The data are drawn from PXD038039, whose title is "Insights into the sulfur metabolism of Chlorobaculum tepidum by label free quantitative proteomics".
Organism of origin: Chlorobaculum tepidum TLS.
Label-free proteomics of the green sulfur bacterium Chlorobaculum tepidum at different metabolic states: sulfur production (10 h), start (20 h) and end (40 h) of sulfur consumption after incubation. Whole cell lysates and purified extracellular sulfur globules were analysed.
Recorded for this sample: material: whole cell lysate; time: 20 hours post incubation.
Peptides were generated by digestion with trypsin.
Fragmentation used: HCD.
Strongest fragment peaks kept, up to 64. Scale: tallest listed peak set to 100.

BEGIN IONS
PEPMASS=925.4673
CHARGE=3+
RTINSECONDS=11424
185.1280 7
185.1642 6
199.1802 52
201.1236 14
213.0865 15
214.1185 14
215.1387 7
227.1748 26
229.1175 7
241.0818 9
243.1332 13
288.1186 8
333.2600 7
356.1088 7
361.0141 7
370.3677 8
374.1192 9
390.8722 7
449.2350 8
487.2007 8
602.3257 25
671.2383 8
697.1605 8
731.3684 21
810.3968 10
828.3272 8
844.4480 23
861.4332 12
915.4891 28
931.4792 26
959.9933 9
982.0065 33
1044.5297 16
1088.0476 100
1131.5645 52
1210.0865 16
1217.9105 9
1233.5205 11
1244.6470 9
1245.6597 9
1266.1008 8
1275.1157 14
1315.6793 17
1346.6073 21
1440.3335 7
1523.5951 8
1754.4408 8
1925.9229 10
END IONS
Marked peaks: no assignments
Proposed peptide: not identified